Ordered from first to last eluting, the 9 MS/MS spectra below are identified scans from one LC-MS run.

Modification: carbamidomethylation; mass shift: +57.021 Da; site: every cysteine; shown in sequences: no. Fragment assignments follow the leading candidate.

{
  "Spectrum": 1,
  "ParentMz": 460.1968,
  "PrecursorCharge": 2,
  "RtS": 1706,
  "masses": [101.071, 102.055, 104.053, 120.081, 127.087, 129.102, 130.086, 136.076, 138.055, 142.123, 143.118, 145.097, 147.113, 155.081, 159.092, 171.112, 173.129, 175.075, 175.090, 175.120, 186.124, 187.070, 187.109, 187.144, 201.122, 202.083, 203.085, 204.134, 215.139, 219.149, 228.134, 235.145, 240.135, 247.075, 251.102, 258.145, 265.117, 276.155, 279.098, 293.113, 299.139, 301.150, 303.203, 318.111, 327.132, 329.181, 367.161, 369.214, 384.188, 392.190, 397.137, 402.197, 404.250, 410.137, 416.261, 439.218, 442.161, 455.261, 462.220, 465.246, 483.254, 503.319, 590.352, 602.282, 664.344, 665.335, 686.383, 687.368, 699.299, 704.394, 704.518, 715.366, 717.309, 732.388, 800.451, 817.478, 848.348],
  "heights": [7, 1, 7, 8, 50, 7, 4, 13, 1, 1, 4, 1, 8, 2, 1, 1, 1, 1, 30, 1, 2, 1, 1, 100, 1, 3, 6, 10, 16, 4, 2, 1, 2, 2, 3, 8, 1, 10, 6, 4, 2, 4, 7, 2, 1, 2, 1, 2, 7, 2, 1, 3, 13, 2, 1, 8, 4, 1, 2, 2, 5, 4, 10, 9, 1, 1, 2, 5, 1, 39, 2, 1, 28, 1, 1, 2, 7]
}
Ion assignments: [(102.06, "E immonium"), (104.05, "M immonium"), (129.10, "y1-H2O"), (130.09, "y1-NH3"), (136.08, "Y immonium"), (147.11, "y1"), (175.09, "a2"), (203.09, "b2"), (258.15, "y2-H2O"), (276.16, "y2"), (318.11, "b3"), (410.14, "int(MDY)"), (439.22, "y3"), (442.16, "int(DYY)"), (602.28, "y4"), (699.30, "y5-H2O"), (717.31, "y5"), (848.35, "y6")]
Candidate sequences:
#1 AMDYYEK (0.99)
Mods: none; Observed mass: 918.379 Da; Stretches of unproven order: none
Another precursor seems to contribute: TLNSVTVGK, charge 2, m/z 459.77; its peaks: y2 204.13, b2 215.14, y3 303.20, b3 329.18, y4 404.25, y5 503.32, y6 590.35, y7 704.39, y8 817.48

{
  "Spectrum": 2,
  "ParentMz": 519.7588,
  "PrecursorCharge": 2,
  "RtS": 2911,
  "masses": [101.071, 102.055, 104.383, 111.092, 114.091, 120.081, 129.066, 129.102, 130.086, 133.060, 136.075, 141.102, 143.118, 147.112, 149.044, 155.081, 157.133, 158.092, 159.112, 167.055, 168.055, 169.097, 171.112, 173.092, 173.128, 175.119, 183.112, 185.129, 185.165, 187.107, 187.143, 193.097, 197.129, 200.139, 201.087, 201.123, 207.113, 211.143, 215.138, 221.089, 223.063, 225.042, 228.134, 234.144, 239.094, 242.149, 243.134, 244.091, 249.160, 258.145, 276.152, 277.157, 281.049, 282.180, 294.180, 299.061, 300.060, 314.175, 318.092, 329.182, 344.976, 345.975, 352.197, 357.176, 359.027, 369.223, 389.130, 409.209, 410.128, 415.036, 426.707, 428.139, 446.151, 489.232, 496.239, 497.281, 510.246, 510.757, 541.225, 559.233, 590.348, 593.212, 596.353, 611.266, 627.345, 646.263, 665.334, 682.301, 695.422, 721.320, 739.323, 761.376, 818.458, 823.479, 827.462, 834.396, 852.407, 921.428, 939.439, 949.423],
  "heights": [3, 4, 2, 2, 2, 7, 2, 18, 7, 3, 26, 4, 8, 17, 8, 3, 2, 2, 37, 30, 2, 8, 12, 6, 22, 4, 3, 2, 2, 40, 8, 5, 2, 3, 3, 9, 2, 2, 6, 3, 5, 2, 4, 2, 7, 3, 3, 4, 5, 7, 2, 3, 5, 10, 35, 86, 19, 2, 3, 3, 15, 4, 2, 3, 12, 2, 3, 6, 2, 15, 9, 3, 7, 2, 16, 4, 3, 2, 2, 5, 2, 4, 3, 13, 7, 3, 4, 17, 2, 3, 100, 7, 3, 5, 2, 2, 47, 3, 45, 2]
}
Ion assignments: [(101.07, "int(GA-CO)"), (120.08, "F immonium"), (129.07, "int(GA)"), (129.10, "y1-H2O"), (130.09, "y1-NH3"), (143.12, "int(LG-CO)"), (147.11, "y1"), (159.11, "a2"), (169.10, "b2-H2O"), (171.11, "int(LG)"), (173.13, "int(SL-CO)"), (183.11, "int(SL-H2O)"), (187.11, "b2"), (201.12, "int(SL)"), (242.15, "int(LGA)"), (244.09, "int(GAD)"), (258.15, "int(SLG)"), (277.16, "y2-NH3"), (282.18, "b3-H2O"), (294.18, "y2"), (318.09, "int(DSD)"), (329.18, "int(SLGA)"), (357.18, "int(LGAD)"), (389.13, "int(ADSD)"), (409.21, "y3"), (426.71, "y8^2"), (496.24, "y4"), (510.76, "parent-H2O^2"), (611.27, "y5"), (682.30, "y6"), (721.32, "y7-H2O"), (739.32, "y7"), (834.40, "y8-H2O"), (852.41, "y8"), (921.43, "y9-H2O"), (939.44, "y9")]
Candidate sequences:
#1 VSLGADSDFK (0.99)
Mods: none; Observed mass: 1037.503 Da; Stretches of unproven order: none

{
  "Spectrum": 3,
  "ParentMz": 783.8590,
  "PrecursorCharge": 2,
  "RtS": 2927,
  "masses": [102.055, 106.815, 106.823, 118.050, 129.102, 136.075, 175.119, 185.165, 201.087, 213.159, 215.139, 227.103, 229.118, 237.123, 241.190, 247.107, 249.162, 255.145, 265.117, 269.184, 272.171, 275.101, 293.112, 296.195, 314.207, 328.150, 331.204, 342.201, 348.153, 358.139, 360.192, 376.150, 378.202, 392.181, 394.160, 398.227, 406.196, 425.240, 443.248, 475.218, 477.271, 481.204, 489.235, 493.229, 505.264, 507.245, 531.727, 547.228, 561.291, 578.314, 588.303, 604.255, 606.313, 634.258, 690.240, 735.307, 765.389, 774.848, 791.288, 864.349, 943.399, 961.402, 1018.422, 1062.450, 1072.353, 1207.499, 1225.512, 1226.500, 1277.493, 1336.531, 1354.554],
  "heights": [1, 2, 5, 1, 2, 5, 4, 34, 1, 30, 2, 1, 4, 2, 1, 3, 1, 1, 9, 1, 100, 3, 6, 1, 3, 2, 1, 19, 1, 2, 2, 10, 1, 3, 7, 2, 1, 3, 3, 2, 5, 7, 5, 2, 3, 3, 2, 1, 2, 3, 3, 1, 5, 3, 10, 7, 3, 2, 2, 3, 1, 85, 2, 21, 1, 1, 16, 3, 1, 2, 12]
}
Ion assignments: [(102.06, "E immonium"), (136.08, "Y immonium"), (175.12, "y1"), (185.17, "a2"), (213.16, "b2"), (227.10, "int(PE)"), (229.12, "int(VE)"), (237.12, "int(YT-CO)"), (247.11, "int(YT-H2O)"), (255.15, "y2-NH3"), (265.12, "int(YT)"), (272.17, "y2"), (275.10, "int(EY-H2O)"), (293.11, "int(EY)"), (314.21, "a3"), (328.15, "int(TPE)"), (342.20, "b3"), (376.15, "int(EYT-H2O)"), (392.18, "int(VEY)"), (394.16, "int(EYT)"), (477.27, "a4"), (481.20, "y8^2"), (493.23, "int(VEYT)"), (505.26, "b4"), (531.73, "y9^2"), (547.23, "y4"), (578.31, "a5"), (588.30, "b5-H2O"), (604.26, "y10-H2O^2"), (606.31, "b5"), (634.26, "y5"), (690.24, "int(PETSCD)"), (735.31, "y6"), (774.85, "parent-H2O^2"), (864.35, "y7"), (943.40, "y8-H2O"), (961.40, "y8"), (1062.45, "y9"), (1207.50, "y10-H2O"), (1225.51, "y10"), (1354.55, "y11")]
Candidate sequences:
#1 LVEYTPETSCDPR (0.99)
Mods: only the fixed ones; Observed mass: 1565.703 Da; Stretches of unproven order: L1-V2, C10-D11

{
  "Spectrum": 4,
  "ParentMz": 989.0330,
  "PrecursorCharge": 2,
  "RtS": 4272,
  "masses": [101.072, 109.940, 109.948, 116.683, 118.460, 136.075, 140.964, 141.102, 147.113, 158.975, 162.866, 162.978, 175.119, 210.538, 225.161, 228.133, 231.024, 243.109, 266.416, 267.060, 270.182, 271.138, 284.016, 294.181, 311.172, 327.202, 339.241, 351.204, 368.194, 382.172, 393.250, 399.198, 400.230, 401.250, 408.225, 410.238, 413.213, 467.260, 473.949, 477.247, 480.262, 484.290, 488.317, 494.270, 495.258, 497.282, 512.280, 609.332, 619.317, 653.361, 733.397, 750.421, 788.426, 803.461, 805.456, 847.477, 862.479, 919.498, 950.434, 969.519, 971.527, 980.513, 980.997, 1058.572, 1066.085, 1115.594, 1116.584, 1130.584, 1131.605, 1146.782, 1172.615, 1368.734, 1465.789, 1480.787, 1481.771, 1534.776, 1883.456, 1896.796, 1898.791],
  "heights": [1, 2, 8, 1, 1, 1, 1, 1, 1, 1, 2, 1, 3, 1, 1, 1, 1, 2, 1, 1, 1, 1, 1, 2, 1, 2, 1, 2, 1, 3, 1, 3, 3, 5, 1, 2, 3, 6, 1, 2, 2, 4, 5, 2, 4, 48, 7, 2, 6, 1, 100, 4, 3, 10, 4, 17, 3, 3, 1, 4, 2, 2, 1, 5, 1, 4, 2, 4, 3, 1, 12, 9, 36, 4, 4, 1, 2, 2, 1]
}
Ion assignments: [(101.07, "Q immonium"), (175.12, "y1"), (228.13, "int(GIG)"), (243.11, "int(GGQ)"), (270.18, "b3"), (294.18, "int(PPV)"), (311.17, "int(PVGG)"), (327.20, "b4"), (351.20, "int(PPVG)"), (400.23, "y4"), (408.23, "int(PPVGG)"), (484.29, "a6"), (494.27, "b6-H2O"), (495.26, "b6-NH3"), (497.28, "y5"), (512.28, "b6"), (609.33, "b7"), (733.40, "y16^2"), (750.42, "y8"), (788.43, "b9-NH3"), (805.46, "b9"), (847.48, "y9"), (862.48, "b10"), (919.50, "b11"), (980.51, "parent-NH3^2"), (1058.57, "y11"), (1115.59, "y12"), (1130.58, "b13"), (1172.62, "y13"), (1368.73, "y15"), (1465.79, "y16"), (1480.79, "b17")]
Candidate sequences:
#1 VGIGGQPPVGGPNPPGVPPGAR (0.99)
Mods: none; Observed mass: 1976.051 Da; Stretches of unproven order: V1-I3, G5-Q6, P8-V9, P12-N13, P15-V17, P19-A21

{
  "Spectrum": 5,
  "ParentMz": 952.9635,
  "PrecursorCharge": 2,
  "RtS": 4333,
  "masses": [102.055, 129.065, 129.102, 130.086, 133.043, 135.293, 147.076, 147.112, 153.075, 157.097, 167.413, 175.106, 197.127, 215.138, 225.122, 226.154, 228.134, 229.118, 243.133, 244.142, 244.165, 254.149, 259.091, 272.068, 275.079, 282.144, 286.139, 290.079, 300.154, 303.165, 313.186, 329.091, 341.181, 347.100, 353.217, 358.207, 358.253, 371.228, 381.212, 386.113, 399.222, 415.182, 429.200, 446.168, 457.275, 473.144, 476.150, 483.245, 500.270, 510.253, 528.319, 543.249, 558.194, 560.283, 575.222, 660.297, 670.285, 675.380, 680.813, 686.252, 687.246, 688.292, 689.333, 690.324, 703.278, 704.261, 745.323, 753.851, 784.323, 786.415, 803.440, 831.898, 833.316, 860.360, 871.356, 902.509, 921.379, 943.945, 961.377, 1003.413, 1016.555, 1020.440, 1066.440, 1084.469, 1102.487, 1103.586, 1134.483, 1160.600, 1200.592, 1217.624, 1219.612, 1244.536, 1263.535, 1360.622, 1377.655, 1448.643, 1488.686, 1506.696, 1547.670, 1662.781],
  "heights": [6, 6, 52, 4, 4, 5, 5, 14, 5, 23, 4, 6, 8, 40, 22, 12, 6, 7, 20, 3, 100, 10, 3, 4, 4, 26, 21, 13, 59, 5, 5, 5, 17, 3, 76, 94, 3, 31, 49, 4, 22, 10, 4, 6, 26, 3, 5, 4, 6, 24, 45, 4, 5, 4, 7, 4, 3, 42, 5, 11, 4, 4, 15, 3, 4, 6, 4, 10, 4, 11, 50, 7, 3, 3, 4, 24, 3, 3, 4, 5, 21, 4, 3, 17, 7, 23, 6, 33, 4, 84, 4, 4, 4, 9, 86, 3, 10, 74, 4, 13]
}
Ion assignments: [(102.06, "a1"), (129.10, "y1-H2O"), (130.09, "y1-NH3"), (133.04, "C(cam) immonium"), (147.11, "y1"), (157.10, "int(GV)"), (215.14, "a2"), (225.12, "b2-H2O"), (226.15, "y2-H2O"), (228.13, "int(VQ)"), (229.12, "int(VE)"), (243.13, "b2"), (244.17, "y2"), (272.07, "int(EC-H2O)"), (275.08, "int(CGG)"), (282.14, "b3-H2O"), (286.14, "int(GVE)"), (290.08, "int(EC)"), (300.15, "b3"), (329.09, "int(ECG-H2O)"), (341.18, "y3-NH3"), (347.10, "int(ECG)"), (358.21, "y3"), (371.23, "a4"), (381.21, "b4-H2O"), (399.22, "b4"), (446.17, "int(GVEC)"), (457.28, "y4"), (500.27, "y9-NH3^2"), (510.25, "b5-H2O"), (660.30, "a6"), (670.29, "b6-H2O"), (675.38, "y6"), (680.81, "y13-NH3^2"), (688.29, "b6"), (689.33, "y13^2"), (745.32, "b7"), (753.85, "y14^2"), (784.32, "b8-H2O"), (786.42, "y7-NH3"), (803.44, "y7"), (831.90, "y16^2"), (871.36, "b9-H2O"), (902.51, "y8"), (943.95, "parent-H2O^2"), (1003.41, "b10"), (1016.56, "y9"), (1084.47, "b11-H2O"), (1102.49, "b11"), (1103.59, "y10"), (1160.60, "y11"), (1200.59, "y12-NH3"), (1217.62, "y12"), (1360.62, "y13-NH3"), (1377.66, "y13"), (1448.64, "b14"), (1488.69, "y14-H2O"), (1506.70, "y14"), (1662.78, "y16")]
Candidate sequences:
#1 EIGVECGGSNVQFAVNPK (0.99)
Mods: only the fixed ones; Observed mass: 1903.912 Da; Stretches of unproven order: E1-I2, F13-A14

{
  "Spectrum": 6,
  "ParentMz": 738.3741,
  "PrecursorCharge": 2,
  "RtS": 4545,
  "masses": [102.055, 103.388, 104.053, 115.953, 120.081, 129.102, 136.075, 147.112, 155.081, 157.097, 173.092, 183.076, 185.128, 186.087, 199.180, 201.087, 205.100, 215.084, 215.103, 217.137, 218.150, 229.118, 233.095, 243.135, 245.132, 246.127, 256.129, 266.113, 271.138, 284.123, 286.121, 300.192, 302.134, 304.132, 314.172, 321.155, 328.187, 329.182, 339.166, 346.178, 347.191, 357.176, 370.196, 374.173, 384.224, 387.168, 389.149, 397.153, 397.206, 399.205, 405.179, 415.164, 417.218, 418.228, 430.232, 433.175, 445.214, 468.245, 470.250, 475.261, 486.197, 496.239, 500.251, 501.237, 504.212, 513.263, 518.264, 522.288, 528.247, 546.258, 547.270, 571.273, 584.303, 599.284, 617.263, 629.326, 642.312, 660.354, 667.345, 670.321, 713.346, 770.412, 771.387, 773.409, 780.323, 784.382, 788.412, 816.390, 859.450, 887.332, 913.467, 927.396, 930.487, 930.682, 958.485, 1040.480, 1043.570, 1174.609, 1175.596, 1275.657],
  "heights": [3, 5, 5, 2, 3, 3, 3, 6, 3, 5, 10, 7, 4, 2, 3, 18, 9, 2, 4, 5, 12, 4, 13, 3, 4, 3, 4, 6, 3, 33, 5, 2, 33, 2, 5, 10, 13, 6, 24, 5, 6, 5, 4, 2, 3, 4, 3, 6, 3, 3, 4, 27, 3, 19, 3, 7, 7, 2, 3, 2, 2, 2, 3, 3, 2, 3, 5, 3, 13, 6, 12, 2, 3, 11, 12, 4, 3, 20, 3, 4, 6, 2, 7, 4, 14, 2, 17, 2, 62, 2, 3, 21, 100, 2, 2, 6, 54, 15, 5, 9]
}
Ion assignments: [(102.06, "a1"), (104.05, "M immonium"), (129.10, "y1-H2O"), (147.11, "y1"), (173.09, "a2"), (183.08, "b2-H2O"), (185.13, "int(LA)"), (201.09, "b2"), (205.10, "int(TM-CO)"), (215.08, "int(TM-H2O)"), (217.14, "int(ML-CO)"), (218.15, "y2"), (233.10, "int(TM)"), (243.14, "int(LE)"), (245.13, "int(ML)"), (271.14, "int(AAQ)"), (284.12, "b3-H2O"), (286.12, "int(ATM-H2O)"), (302.13, "b3"), (304.13, "int(ATM)"), (314.17, "int(LEA)"), (329.18, "y3-H2O"), (346.18, "int(TML)"), (347.19, "y3"), (384.22, "int(LAAQ)"), (405.18, "a4"), (415.16, "b4-H2O"), (417.22, "int(ATML)"), (418.23, "y4"), (430.23, "y8^2"), (433.18, "b4"), (518.26, "a5"), (522.29, "y10^2"), (528.25, "b5-H2O"), (546.26, "b5"), (547.27, "y5"), (599.28, "b6-H2O"), (629.33, "y12-H2O^2"), (660.35, "y6"), (670.32, "b7-H2O"), (771.39, "y7-NH3"), (788.41, "y7"), (816.39, "b8"), (859.45, "y8"), (913.47, "y9-NH3"), (930.49, "y9"), (1043.57, "y10"), (1174.61, "y11"), (1275.66, "y12")]
Candidate sequences:
#1 EATMLAAQLEAEAK (0.99)
Mods: none; Observed mass: 1474.734 Da; Stretches of unproven order: E1-A2

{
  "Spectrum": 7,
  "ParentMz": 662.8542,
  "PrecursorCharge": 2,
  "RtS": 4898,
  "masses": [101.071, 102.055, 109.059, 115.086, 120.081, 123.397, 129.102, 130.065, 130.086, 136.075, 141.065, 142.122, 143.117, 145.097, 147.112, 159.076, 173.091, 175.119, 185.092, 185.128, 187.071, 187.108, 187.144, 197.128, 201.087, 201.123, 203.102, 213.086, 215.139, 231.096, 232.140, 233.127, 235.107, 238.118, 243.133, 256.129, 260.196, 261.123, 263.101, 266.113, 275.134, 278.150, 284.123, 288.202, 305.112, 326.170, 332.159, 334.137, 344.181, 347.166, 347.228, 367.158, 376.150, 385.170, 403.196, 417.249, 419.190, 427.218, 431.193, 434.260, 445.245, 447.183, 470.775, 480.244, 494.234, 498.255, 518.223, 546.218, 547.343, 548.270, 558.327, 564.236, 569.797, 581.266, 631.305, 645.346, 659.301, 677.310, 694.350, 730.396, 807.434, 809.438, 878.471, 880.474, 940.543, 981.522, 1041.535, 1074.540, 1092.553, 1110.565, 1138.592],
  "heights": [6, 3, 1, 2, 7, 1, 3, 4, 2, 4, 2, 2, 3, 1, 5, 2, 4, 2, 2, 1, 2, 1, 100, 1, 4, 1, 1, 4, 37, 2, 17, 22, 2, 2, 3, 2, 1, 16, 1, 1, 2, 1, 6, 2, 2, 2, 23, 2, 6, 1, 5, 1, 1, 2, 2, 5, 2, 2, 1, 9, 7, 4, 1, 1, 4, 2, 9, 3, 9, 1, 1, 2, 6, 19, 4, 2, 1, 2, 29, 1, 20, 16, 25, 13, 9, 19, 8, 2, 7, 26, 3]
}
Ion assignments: [(102.06, "E immonium"), (120.08, "F immonium"), (129.10, "y1-H2O"), (130.09, "y1-NH3"), (145.10, "int(TA-CO)"), (147.11, "y1"), (173.09, "int(TA)"), (187.14, "a2"), (197.13, "b2-H2O"), (201.12, "int(LS)"), (203.10, "int(ET-CO)"), (213.09, "int(ET-H2O)"), (215.14, "b2"), (231.10, "int(ET)"), (235.11, "int(FD-CO)"), (243.13, "int(LE)"), (260.20, "y2"), (263.10, "int(FD)"), (326.17, "b3-H2O"), (334.14, "int(AFD)"), (344.18, "b3"), (347.23, "y3"), (427.22, "b4-H2O"), (434.26, "y4"), (498.26, "b5-H2O"), (547.34, "y5"), (645.35, "y6-NH3"), (809.44, "y7"), (880.47, "y8"), (981.52, "y9"), (1092.55, "y10-H2O"), (1110.57, "y10")]
Candidate sequences:
#1 TLETAFDLSSIK (0.99)
Mods: none; Observed mass: 1323.694 Da; Stretches of unproven order: T1-L2, F6-D7

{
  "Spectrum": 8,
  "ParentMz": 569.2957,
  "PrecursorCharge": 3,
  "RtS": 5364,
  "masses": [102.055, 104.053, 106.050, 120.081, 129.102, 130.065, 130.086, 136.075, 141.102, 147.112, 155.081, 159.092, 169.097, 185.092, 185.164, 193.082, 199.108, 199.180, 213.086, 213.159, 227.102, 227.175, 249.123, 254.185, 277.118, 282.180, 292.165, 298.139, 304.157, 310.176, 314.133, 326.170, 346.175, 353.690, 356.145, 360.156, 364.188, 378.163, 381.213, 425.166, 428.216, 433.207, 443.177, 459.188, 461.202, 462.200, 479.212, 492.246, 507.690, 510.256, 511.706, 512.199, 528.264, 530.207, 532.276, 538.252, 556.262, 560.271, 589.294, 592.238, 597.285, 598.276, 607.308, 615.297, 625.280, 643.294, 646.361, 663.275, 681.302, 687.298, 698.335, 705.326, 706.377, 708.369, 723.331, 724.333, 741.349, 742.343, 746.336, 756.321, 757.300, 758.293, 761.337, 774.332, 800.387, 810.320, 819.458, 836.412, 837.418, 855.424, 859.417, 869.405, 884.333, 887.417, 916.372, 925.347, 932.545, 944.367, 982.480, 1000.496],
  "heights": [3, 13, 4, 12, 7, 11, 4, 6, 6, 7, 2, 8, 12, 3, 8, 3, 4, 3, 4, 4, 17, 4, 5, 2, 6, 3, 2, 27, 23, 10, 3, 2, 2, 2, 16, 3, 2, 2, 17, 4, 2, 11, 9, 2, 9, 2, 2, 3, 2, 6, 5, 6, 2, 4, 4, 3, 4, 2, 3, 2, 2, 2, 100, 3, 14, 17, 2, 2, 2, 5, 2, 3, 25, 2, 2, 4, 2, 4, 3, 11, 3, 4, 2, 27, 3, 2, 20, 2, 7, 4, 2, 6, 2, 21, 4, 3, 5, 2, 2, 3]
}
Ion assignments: [(102.06, "E immonium"), (104.05, "M immonium"), (129.10, "y1-H2O"), (130.09, "y1-NH3"), (136.08, "Y immonium"), (147.11, "y1"), (185.09, "b2"), (185.16, "int(LV-CO)"), (199.11, "int(PE-CO)"), (199.18, "int(IL-CO)"), (213.16, "int(LV)"), (227.10, "int(PE)"), (227.18, "int(IL)"), (292.17, "y2-H2O"), (298.14, "int(PEA)"), (304.16, "y5^2"), (310.18, "y2"), (314.13, "b3"), (326.17, "int(VPE)"), (353.69, "y6^2"), (356.15, "int(PEE)"), (364.19, "y3-NH3"), (381.21, "y3"), (425.17, "b4-H2O"), (443.18, "b4"), (461.20, "int(ESLM)"), (492.25, "y4-H2O"), (510.26, "y4"), (512.20, "b5-H2O"), (530.21, "b5"), (556.26, "int(PEESL)"), (589.29, "y5-H2O"), (607.31, "y5"), (615.30, "a6"), (625.28, "b6-H2O"), (643.29, "b6"), (687.30, "int(PEESLM)"), (706.38, "y6"), (746.34, "a7"), (756.32, "b7-H2O"), (774.33, "b7"), (819.46, "y7"), (859.42, "a8"), (869.41, "b8-H2O"), (887.42, "b8"), (932.55, "y8"), (1000.50, "b9")]
Candidate sequences:
#1 SPEESLMILVPEAYK (0.99)
Mods: none; Observed mass: 1704.865 Da; Stretches of unproven order: S1-P2

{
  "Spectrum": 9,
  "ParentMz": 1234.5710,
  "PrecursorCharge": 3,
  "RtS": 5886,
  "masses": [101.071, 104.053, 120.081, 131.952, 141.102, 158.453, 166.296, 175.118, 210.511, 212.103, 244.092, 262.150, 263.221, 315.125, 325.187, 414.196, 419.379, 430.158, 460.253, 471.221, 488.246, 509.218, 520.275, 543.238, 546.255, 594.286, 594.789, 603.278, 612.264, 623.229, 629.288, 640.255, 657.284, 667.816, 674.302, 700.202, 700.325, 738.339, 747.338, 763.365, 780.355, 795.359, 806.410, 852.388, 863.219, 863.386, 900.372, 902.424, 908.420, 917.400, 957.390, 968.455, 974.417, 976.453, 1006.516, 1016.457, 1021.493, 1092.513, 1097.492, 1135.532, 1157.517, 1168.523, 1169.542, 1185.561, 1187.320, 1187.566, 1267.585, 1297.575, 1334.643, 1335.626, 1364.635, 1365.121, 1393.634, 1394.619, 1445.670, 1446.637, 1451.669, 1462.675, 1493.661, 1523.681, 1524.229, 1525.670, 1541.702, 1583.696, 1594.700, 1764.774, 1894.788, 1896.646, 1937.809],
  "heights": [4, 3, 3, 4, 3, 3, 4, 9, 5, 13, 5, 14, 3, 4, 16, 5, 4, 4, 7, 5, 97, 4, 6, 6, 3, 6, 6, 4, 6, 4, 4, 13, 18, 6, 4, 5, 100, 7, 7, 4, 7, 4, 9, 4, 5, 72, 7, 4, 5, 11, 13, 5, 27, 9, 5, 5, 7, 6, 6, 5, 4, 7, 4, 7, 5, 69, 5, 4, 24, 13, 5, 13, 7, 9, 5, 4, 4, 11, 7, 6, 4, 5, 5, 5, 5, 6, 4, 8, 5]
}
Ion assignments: [(101.07, "Q immonium"), (104.05, "M immonium"), (120.08, "F immonium"), (175.12, "y1"), (212.10, "int(NP)"), (244.09, "int(NE)"), (262.15, "y2"), (325.19, "int(PNI)"), (414.20, "b4"), (430.16, "int(DANE)"), (471.22, "y4-NH3"), (488.25, "y4"), (520.28, "int(PPPEV)"), (543.24, "b5"), (594.29, "y10^2"), (594.79, "y10^2 isotope"), (603.28, "y5"), (629.29, "a6"), (640.26, "b6-NH3"), (657.28, "b6"), (667.82, "y11^2"), (700.33, "y6"), (863.39, "y7"), (900.37, "b8-NH3"), (917.40, "b8"), (957.39, "b9-NH3"), (974.42, "b9"), (1168.52, "b11"), (1169.54, "y10-H2O"), (1187.57, "y10"), (1267.59, "y22^2"), (1334.64, "y11"), (1364.64, "y24^2"), (1394.62, "b13"), (1445.67, "y12-NH3"), (1462.68, "y12"), (1764.77, "y15")]
Candidate sequences:
#1 LDANENPYGPPPEVMEALGNMQFPNIYPDPESR (0.99)
Mods: none; Observed mass: 3700.691 Da; Stretches of unproven order: L1-N4, P7-Y8, P12-E13, V14-L18, G19-M21, P24-I26, P30-E31

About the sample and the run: Source organism: Marchantia polymorpha. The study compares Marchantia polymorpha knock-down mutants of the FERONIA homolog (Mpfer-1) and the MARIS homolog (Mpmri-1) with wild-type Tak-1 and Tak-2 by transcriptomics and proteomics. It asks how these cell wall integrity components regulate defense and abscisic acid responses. Conditions of this sample: run type: fraction series; material: thallus with rhizoids; pooled conditions: Tak-1, Tak-2, Mpfer-1, Mpmri-1; extract: strong cation exchange fractionation; fraction: SCX fraction 5. Digestion: trypsin. Which instrument and fragmentation? Q Exactive Plus and HCD.